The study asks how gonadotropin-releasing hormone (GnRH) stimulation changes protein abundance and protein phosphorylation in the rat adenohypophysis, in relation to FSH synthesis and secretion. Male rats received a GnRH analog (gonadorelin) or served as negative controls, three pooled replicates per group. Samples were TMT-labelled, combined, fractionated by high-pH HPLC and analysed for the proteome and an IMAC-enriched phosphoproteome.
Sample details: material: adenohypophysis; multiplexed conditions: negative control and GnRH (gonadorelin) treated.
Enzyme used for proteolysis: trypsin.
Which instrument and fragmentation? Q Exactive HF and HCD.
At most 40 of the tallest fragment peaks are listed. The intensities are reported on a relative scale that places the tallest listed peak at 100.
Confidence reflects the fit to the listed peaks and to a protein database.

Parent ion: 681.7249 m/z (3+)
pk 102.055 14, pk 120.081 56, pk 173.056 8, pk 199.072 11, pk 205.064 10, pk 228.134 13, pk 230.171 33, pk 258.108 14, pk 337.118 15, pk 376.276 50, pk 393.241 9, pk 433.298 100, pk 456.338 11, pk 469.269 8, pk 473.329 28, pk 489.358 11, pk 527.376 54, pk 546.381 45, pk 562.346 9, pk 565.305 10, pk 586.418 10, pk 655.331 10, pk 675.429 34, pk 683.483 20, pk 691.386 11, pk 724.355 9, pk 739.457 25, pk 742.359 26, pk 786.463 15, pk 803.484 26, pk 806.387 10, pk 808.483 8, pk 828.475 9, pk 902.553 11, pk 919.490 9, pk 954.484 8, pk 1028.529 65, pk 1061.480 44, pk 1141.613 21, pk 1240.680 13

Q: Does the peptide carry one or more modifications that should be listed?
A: Yes. On the peptide: a TMT 6/10/11-plex tag on the N-terminus, carbamidomethylation on C6 and a TMT 6/10/11-plex tag on K14.

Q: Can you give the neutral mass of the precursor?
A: (m/z − 1.00728) × 3 = 2042.153 Da.

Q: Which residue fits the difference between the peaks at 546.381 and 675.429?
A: The match is glutamate (E): gap 129.048, residue mass 129.043.

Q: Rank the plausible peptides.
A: [TMT6plex]-LLAPDC[Carbamidomethyl]EIVQELGK[TMT6plex] (high, 99%)

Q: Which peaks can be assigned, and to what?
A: {"102.055": "immonium E", "228.134": "internal-VQ", "230.171": "cleaved tag", "258.108": "internal-QE", "376.276": "y1", "393.241": "y5-H2O++", "433.298": "y2", "456.338": "b2", "527.376": "b3", "546.381": "y3", "675.429": "y4", "739.457": "b5", "786.463": "y5-NH3", "803.484": "y5", "902.553": "y6", "1028.529": "b7", "1141.613": "b8", "1240.680": "b9"}